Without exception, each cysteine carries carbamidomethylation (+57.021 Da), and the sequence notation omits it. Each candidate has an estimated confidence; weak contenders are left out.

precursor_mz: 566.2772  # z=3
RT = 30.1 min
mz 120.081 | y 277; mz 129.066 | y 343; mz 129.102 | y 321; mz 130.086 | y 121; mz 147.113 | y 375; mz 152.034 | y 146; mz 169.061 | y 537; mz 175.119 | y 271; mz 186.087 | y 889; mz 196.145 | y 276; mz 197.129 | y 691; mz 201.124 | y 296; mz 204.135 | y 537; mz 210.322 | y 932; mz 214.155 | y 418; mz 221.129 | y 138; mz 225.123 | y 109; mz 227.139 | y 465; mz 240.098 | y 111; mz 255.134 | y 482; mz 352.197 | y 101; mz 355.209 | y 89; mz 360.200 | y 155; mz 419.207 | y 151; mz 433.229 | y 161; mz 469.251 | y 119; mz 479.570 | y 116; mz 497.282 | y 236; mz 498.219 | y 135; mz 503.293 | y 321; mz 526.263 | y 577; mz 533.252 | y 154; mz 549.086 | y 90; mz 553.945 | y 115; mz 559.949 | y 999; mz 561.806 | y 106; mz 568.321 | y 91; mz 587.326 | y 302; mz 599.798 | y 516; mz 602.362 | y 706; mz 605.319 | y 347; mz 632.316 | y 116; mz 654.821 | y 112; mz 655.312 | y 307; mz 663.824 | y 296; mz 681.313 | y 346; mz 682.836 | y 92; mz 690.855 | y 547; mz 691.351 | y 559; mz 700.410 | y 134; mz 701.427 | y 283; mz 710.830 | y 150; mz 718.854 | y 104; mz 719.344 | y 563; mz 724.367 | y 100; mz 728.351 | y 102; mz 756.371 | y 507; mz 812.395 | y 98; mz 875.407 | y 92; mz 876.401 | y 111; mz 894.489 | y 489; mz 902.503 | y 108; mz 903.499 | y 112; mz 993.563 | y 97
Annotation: {"y1": 175.119, "y4": 360.200, "y6": 587.326, "y7": 700.410, "y9": 894.489, "y10": 993.563, "y10++": 497.282, "y11++": 561.806, "y12++": 605.319, "y14++": 690.855, "y15++": 756.371, "b2": 186.087, "b2-NH3": 169.061, "y14++ isotope": 691.351}
Ranked matches:
1) GQMGNSEVGHLNLGAGR	99%
Modified residues: none
Chemical formula: C68H113N25O24S
Share of listed intensity explained: 28%
Cleavages seen: 10 of 16
Taxon: Synechocystis sp.
Observed mass: 1695.810 Da
Order not fixed by the main ion series: G1-Q2, G4-N5, G9-H10, N12-L13, G14-G16
Probable co-eluting peptide: LDNSVVTQVR (2+), giving y4 503.293, y5 602.362, y6 701.427, y8 902.503

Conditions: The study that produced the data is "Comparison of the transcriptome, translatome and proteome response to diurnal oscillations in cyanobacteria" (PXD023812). The sample derives from Synechocystis sp. PCC 6803 substr. GT-I. Protease used: trypsin. The instrument was Q Exactive HF, and the fragmentation method was HCD.